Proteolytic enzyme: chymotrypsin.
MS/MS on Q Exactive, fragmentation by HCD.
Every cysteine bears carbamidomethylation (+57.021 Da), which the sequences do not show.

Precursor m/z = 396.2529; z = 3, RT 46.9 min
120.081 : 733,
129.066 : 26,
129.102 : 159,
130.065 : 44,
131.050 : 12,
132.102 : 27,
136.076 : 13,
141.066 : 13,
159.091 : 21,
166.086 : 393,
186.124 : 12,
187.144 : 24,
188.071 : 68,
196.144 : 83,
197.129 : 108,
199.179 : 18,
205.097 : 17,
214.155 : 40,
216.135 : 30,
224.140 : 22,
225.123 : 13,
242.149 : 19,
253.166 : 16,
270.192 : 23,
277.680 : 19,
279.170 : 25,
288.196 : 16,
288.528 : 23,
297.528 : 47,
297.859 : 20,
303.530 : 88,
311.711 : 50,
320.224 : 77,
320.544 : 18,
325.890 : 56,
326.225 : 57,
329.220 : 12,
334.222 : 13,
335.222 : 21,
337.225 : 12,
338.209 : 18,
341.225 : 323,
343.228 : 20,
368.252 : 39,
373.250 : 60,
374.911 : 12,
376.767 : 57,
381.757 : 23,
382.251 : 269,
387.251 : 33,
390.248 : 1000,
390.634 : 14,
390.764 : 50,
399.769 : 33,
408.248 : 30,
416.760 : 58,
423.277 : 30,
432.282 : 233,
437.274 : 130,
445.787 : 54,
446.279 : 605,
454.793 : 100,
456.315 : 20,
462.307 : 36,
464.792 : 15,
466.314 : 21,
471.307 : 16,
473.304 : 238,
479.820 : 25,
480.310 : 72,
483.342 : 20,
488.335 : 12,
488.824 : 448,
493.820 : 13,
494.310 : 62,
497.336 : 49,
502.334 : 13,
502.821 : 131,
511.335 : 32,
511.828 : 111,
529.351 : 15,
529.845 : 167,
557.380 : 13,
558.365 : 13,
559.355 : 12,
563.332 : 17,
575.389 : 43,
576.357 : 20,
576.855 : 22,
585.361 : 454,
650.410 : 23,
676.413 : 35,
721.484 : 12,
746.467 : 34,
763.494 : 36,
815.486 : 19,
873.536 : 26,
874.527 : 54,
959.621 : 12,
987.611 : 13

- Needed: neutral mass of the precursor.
  1185.737 Da, which is the difference m/z − 1.00728 multiplied by 3.

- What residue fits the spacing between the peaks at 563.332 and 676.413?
  The spacing of 113.081 matches leucine or isoleucine (L/I), whose residue mass is 113.084.

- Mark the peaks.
    390.248 p-H2O^3+
  120.081 F immonium
  446.279 b7-NH3^2+
  166.086 y1
  382.251 b6-NH3^2+
  473.304 y7^2+
  529.845 y8^2+
  502.821 b8-NH3^2+
  454.793 b7^2+
  494.310 b4-NH3
  416.760 y6^2+
  445.787 b7-H2O^2+
  390.764 b6^2+
  214.155 a2
  763.494 b6-NH3
  676.413 y5
  511.335 b4
  408.248 y6-NH3^2+
  279.170 y2
  381.757 b6-H2O^2+
  270.192 int(LR)
  224.140 b2-H2O
  483.342 a4
  815.486 y6-NH3
  242.149 b2
  338.209 b3-NH3
  563.332 y4
  464.792 y7-NH3^2+
  225.123 b2-NH3
  502.334 b8-H2O^2+
  337.225 b3-H2O

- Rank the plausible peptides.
  QLLRLRQIF (0.99)

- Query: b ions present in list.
  b2, b4, b6 and b7.

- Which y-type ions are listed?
  y1, y2, y4, y5, y6, y7 and y8.